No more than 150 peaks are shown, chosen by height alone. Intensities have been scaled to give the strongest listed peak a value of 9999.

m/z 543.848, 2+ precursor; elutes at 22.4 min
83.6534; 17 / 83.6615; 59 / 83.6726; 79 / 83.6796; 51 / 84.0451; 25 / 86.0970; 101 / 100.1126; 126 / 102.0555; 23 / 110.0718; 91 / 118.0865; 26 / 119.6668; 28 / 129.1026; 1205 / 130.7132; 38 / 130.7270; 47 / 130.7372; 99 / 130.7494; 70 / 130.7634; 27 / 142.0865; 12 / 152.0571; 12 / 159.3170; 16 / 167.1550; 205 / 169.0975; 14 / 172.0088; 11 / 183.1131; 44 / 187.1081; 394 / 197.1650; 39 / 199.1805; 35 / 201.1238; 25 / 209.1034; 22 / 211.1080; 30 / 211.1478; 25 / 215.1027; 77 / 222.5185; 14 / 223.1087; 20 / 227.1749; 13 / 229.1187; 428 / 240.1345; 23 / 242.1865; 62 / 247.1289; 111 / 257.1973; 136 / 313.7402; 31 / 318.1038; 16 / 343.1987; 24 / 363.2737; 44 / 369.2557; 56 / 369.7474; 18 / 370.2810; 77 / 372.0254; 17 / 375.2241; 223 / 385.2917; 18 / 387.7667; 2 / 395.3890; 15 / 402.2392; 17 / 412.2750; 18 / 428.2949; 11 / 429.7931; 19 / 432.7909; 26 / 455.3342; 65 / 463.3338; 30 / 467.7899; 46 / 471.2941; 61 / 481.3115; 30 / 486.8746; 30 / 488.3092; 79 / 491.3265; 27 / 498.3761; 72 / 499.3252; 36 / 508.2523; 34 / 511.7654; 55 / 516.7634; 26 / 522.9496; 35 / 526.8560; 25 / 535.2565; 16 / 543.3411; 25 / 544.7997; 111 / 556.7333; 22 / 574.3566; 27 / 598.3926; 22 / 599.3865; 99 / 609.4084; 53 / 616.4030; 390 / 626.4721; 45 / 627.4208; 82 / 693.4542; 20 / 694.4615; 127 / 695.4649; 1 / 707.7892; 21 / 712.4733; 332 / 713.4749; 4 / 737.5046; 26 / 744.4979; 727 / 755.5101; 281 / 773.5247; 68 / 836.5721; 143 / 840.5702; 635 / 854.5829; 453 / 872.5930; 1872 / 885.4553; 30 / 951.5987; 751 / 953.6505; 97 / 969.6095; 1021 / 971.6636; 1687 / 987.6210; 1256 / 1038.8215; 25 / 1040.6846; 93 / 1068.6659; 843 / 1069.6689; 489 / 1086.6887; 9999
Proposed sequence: DVKKKIKEV - 0.99
Mods: none | Molecular formula: C49H91N13O14 | Theoretical neutral mass: 1085.6808 Da | Intensity explained: 74% | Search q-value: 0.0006 | Protein match: Mitofusin-1 (MFN1, Q8IWA4) | Protein positions: 393-401 | Taxon: Homo sapiens | Measured neutral mass: 1085.681 Da | Stretches of unproven order: none
Fragment annotation: p 1086.6887; y7 872.5930; y8 971.6636; b8 969.6095; b8-H2O 951.5987; y6 744.4979; b7 840.5702; y7-H2O 854.5829; y2-H2O 229.1187; a2 187.1081; y5 616.4030; b6 712.4733; y3 375.2241; b6-H2O 694.4615; y2 247.1289; immonium L/I 86.0970; b5 599.3865; y8-H2O 953.6505; y4 488.3092; int KKI 370.2810; b2 215.1027; int KKKI 498.3761; b4 471.2941; int KIKE 499.3252; y1 118.0865; immonium E-H2O 84.0451; b3 343.1987; immonium E 102.0555; y5-H2O 598.3926; b7-NH3^2 412.2750; int KKK 385.2917; b6 isotope 713.4749; b6-H2O isotope 695.4649

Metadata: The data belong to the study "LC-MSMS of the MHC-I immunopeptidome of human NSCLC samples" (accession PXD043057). The sample originates from Homo sapiens. No protease was used to prepare these peptides. Instrument used: orbitrap.